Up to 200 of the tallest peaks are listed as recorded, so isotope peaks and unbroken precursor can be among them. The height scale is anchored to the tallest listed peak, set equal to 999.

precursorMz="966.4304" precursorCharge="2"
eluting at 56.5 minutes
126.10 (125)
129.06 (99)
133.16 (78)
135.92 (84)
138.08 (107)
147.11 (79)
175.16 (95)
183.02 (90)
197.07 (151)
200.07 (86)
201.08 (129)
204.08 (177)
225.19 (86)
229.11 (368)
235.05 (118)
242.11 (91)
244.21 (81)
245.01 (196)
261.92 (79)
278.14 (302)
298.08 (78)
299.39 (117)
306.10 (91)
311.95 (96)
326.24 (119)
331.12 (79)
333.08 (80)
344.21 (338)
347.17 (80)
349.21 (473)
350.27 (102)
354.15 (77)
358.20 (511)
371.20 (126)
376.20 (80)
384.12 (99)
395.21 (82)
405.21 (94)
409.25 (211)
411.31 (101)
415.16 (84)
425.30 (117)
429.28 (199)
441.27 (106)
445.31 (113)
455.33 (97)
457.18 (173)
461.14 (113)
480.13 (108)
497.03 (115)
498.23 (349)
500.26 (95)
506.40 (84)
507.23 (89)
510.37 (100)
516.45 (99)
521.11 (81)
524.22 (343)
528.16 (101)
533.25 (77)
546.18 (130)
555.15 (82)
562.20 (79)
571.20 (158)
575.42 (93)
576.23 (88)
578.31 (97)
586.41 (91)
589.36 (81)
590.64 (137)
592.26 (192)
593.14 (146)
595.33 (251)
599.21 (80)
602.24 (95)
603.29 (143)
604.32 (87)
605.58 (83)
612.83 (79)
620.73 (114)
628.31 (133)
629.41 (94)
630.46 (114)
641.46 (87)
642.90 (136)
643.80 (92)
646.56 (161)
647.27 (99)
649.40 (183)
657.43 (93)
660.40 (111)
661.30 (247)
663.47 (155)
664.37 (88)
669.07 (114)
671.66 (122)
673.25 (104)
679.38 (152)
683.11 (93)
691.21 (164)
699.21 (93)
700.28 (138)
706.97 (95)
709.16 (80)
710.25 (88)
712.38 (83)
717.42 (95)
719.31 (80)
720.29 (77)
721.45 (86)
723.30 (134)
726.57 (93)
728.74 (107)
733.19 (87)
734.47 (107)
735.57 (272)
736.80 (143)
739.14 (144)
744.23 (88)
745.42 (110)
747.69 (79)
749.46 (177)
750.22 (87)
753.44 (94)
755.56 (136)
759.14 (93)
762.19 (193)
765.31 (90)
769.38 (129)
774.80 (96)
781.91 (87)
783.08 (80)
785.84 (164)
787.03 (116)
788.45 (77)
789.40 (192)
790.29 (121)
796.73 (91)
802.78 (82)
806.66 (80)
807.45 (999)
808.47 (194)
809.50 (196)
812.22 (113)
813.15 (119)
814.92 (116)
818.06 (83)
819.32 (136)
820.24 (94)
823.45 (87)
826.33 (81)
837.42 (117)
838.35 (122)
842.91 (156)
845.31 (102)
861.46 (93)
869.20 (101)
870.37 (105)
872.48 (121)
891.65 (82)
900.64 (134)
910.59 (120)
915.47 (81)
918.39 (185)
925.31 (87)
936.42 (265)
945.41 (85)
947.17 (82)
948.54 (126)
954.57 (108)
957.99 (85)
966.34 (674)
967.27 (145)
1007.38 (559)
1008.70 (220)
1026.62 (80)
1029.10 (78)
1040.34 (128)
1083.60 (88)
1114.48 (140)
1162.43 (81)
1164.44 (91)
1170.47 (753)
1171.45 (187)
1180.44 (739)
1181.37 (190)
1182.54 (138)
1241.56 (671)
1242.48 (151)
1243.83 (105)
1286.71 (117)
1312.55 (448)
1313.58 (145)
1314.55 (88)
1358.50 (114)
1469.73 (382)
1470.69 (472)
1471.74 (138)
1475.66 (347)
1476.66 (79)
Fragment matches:
  147.11 y1
  409.25 y3
  524.22 y4
  595.33 y5
  710.25 y6
  807.45 y7
  936.42 y8
  1007.38 y9
  1170.47 y10
  1241.56 y11
  1312.55 y12
  1475.66 y13
  229.11 b2
  358.20 b3
  457.18 b4
  507.23 y4-NH3
  578.31 y5-NH3
  789.40 y7-H2O
  602.24 b5-H2O
  673.25 b6-H2O
  201.08 a2
  429.28 a4
  790.29 y7-H2O iso1
  808.47 y7 iso1
  1171.45 y10 iso1
  1242.48 y11 iso1
  1313.58 y12 iso1
  1476.66 y13 iso1
Possible sequences:
- LDEVYAAYAEPDADFDK (99%)
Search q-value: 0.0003 | Neutral mass: 1930.846 Da | Residues whose order the peaks leave open: L1-D2, F15-D16

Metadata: Digestion enzyme: trypsin. Instrument: Orbitrap Fusion; fragmentation: HCD. Fragment m/z values are accurate only to about 0.5.